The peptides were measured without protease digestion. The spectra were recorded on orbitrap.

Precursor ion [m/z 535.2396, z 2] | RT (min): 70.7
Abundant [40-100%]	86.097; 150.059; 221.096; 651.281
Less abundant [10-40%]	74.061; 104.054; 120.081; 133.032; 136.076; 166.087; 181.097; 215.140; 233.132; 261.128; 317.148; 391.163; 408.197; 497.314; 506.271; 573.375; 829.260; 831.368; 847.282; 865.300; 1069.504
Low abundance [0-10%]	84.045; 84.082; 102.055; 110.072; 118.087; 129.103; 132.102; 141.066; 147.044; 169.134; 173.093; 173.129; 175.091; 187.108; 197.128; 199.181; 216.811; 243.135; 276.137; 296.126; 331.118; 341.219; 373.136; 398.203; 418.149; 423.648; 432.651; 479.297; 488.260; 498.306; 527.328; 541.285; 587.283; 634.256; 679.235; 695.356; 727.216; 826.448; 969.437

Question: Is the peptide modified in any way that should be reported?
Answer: Yes. The peptide carries the following: oxidation on M1.

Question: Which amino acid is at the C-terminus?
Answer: The residue is methionine (M).

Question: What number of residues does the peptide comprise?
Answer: A total of 9 residues.

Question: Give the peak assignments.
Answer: y1 (150.059), y2 (221.096), b2 (261.128), b3 (408.197), b5 (651.281), b2-CH4SO (197.128), b5-CH4SO (587.283), b5-NH3 (634.256), b7-H2O (831.368), a2 (233.132), int TA (173.093), int FQ (276.137), int FQD (391.163), imm T (74.061), imm Q-NH3 (84.045), imm L/I (86.097), imm M (104.054), imm F (120.081)

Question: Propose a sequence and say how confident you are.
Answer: M[Oxidation]IFQDPTAM
Confidence: high, 99%

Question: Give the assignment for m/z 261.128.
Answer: It is b2 at m/z 261.128: the first 2 residues (MI), charge 1+.

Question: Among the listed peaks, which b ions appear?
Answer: b2, b3 and b5.

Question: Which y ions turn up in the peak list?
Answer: y1 and y2.